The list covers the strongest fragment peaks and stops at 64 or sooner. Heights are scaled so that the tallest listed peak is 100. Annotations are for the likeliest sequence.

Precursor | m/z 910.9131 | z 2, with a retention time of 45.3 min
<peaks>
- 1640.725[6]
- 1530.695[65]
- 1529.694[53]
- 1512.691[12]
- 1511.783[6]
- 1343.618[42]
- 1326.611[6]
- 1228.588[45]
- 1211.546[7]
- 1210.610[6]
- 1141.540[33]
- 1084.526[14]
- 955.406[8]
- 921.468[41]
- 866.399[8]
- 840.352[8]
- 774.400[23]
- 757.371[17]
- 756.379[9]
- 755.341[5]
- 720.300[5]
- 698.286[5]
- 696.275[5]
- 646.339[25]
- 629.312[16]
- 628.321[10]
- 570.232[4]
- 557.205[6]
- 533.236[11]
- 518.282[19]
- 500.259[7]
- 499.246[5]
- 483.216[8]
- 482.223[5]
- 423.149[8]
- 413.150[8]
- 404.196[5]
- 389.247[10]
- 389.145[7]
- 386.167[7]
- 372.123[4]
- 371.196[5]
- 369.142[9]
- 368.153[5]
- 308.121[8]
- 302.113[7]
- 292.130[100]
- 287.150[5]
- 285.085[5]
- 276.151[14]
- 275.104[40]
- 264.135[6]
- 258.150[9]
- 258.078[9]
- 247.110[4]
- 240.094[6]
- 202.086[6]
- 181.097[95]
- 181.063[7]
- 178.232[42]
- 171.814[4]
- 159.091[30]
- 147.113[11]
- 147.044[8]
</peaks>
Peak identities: b2 292.130, y12 iso1 1530.695, y12 1529.694, y10 1228.588, y11 1343.618, y7 921.468, b2-NH3 275.104, y9 1141.540, imm(W) 159.091, y5 646.339, y6 774.400, y4 518.282, y6-NH3 757.371, y5-NH3 629.312, y8 1084.526, y2 276.151, y1 147.113, int FQQE 533.236, y5-H2O 628.321, y2-H2O 258.150, y6-H2O 756.379, int DSGY 423.149, int QQE 386.167, int WDS 389.145, int WD 302.113, y10-NH3 1211.546, a2 264.135, y13-NH3 1640.725, int QEI 371.196, int FQQ 404.196
Sequence: YQWDSGYFQQEIEK - 99%
Modifications: none
Molecular formula: C84H113N19O27
Monoisotopic mass: 1819.8053 Da
Share of listed intensity explained: 66%
Cleavages seen: 11 of 13
Protein: Photosystem II CP47 reaction center protein (psbB, Q1XDG4)
Neutral mass: 1819.812 Da

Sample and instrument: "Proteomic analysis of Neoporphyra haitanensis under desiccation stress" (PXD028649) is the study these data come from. The material is from Pyropia haitanensis. Experimental condition: material: thalli; treatment: hydrated (control). Peptides were generated by digestion with trypsin. Which instrument and fragmentation? Orbitrap Fusion Lumos and HCD.